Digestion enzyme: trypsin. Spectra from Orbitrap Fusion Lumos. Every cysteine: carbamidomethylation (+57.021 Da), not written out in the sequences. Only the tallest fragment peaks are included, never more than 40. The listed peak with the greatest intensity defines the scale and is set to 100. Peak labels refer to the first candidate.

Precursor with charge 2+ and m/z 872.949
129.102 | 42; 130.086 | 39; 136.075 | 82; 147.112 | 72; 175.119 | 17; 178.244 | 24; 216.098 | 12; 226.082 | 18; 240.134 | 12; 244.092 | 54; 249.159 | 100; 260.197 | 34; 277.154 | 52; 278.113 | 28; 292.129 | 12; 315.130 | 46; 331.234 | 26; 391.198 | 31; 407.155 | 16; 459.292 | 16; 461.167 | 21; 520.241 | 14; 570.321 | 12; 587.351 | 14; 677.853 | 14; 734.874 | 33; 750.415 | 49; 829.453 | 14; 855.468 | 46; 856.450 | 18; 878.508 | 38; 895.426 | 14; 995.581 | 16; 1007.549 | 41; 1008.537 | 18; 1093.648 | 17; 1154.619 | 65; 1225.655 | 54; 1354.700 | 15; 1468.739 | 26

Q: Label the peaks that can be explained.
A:
  147.112 y1 +K
  260.197 y2 +I
  331.234 y3 +A
  459.292 y4 +Q
  587.351 y5 +Q
  750.415 y6 +Y
  878.508 y7 +K
  1007.549 y8 +E
  1154.619 y9 +F
  1225.655 y10 +A
  1354.700 y11 +E
  677.853 y11²⁺
  1468.739 y12 +N
  734.874 y12²⁺
  277.154 b2 +LY
  391.198 b3 +N
  520.241 b4 +E
  129.102 y1-H2O
  130.086 y1-NH3
  570.321 y5-NH3
  249.159 a2
  216.098 internal NE-CO
  226.082 internal NE-H2O
  244.092 internal NE
  278.113 internal YN
  292.129 internal YQ
  315.130 internal NEA
  407.155 internal YNE
  136.075 Imm-Y

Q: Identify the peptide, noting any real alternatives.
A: LYNEAFEKYQQAIK
Assignment confidence: 99%
Lower-ranked matches: none

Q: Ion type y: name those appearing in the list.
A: y1, y2, y3, y4, y5, y6, y7, y8, y9, y10, y11 and y12.